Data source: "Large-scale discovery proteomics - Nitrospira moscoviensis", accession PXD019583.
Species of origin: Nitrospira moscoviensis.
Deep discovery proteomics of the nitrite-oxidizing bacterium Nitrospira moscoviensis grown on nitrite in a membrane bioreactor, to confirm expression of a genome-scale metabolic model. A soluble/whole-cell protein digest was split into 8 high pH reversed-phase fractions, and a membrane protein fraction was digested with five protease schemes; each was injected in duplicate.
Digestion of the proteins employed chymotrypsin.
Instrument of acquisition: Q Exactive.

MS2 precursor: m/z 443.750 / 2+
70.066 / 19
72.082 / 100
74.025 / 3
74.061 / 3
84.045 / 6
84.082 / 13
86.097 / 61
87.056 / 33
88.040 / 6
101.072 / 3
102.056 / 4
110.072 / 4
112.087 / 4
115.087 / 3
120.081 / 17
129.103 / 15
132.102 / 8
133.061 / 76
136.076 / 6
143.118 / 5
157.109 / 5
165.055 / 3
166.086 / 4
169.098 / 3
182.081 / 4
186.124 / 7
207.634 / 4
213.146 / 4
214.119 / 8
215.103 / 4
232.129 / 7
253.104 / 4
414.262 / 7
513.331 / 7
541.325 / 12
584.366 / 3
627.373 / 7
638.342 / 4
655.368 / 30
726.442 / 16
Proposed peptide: RWVVNVN (probable, 90%)
Modified residues: none
Share of listed intensity explained: 56%
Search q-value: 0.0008
Precursor neutral mass: 885.485 Da
Order not shown by the fragments: R1-V4
Marked peaks: 133.06 [y1] | 232.13 [y2] | 541.33 [b4] | 655.37 [b5] | 214.12 [y2-H2O] | 215.10 [y2-NH3] | 638.34 [b5-NH3] | 414.26 [a3] | 513.33 [a4] | 627.37 [a5] | 72.08 [Imm-V] | 87.06 [Imm-N] | 112.09 [Imm-R-NH3]